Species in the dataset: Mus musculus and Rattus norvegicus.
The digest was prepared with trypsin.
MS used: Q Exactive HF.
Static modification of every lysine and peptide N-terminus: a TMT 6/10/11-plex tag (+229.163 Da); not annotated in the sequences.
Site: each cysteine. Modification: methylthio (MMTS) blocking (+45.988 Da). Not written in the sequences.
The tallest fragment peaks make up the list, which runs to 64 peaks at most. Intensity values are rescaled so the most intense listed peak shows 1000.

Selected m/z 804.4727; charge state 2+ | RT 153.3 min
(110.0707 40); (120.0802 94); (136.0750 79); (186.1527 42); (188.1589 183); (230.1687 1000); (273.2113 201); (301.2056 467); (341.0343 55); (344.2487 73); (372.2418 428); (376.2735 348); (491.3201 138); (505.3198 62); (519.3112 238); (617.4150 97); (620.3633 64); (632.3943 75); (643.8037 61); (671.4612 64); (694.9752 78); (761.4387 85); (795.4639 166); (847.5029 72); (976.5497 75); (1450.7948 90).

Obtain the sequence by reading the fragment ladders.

The 2+ precursor at m/z 804.4727 corresponds to a neutral mass of 1606.931 Da.

We read the y series from the C-terminus, starting from water plus a proton (19.018):
y1 376.2735: +357.2557 = K(+229.16)
y3 617.4150: +241.1415 = possibly L/I + Q
y5 847.5029: +230.0879 = possibly E + T
y6 976.5497: +129.0468 = E
Intact peptide (MH+) less the final y ion: 631.39 = an unread stretch

b series read N-terminus first; origin at a proton (1.007):
b1 301.2056: +300.1983 = A with the terminal +229.16
b2 372.2418: +71.0362 = A
b3 519.3112: +147.0694 = F
b4 632.3943: +113.0831 = L/I
b5 761.4387: +129.0444 = E

Result: AAFLE[230.0879][241.1415]K, incomplete where a mass is shown. Each L may be isoleucine.

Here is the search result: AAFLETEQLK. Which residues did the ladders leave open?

230.0879: TE, 230.090 by calculation
241.1415: QL, 241.143 by calculation
Peptide mass: 1606.934 Da (calculated).

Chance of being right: 99%
Fragment ions:
y1: 376.2735
y3: 617.4150
y5: 847.5029
y6: 976.5497
b1: 301.2056
b2: 372.2418
b3: 519.3112
b4: 632.3943
b5: 761.4387
a1: 273.2113
a2: 344.2487
a3: 491.3201
prec-H2O^2: 795.4639
immonium F: 120.0802
intact tag: 230.1687